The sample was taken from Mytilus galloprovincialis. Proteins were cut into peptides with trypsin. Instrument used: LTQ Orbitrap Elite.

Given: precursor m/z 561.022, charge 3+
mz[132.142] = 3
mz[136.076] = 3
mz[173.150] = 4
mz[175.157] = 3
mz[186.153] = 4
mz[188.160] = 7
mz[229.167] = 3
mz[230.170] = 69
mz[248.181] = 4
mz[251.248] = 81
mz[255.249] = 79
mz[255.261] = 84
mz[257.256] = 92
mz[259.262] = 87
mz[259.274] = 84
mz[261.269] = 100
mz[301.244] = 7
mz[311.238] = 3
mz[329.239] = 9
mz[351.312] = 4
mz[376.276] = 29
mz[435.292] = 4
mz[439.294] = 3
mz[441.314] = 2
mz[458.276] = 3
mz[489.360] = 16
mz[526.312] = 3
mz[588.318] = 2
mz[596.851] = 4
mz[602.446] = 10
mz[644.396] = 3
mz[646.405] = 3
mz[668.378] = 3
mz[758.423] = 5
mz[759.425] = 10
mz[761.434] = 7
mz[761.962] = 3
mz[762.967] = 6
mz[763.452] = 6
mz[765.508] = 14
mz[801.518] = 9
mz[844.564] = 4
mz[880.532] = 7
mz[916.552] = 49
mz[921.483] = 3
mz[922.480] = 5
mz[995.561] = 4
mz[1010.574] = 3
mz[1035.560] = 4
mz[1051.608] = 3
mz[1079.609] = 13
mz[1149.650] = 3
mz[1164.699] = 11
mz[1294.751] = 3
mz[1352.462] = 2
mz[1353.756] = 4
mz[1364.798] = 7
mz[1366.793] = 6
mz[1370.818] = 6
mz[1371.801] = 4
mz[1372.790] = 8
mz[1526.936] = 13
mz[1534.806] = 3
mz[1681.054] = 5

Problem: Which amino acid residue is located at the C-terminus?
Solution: It is lysine (K).

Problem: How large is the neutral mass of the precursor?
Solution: The expression (m/z − 1.00728) × 3 evaluates to 1680.044 Da.

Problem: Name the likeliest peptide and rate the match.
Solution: (+229.16)-VK(+229.16)DDYLLK(+229.16)
Reliability: confident, 99%
Could also be: none

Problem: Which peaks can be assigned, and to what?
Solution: 136.076 -> imm. Y, 230.170 -> intact tag, 301.244 -> a1, 329.239 -> b1, 376.276 -> y1, 489.360 -> y2, 596.851 -> b6²⁺, 602.446 -> y3, 644.396 -> b7-H2O²⁺, 765.508 -> y4, 801.518 -> b3, 880.532 -> y5, 916.552 -> b4, 995.561 -> y6, 1079.609 -> b5, 1681.054 -> precursor